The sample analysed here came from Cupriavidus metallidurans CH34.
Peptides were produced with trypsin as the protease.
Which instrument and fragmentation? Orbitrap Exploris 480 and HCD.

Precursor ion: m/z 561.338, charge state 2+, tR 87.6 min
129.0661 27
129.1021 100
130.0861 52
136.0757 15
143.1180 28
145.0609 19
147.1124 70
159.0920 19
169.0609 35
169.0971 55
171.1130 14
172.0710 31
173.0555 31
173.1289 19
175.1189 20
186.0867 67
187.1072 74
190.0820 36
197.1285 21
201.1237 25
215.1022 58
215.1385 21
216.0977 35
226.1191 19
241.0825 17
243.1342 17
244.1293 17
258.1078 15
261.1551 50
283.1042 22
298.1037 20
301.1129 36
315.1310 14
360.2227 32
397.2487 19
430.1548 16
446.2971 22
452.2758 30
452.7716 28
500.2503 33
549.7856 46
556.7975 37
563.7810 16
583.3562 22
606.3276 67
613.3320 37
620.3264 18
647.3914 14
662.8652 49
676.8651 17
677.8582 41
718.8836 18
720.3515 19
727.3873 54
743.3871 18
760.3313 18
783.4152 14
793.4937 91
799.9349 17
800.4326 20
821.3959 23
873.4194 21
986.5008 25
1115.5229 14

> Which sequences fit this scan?
LSQPIHSLVK (confidence 0.99)

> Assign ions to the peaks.
y1-H2O (129.1021), y1-NH3 (130.0861), y1 (147.1124), a2 (173.1289), b2 (201.1237), y7++ (397.2487), y4 (446.2971), y8-H2O++ (452.2758), y8-NH3++ (452.7716), y5 (583.3562), y7 (793.4937)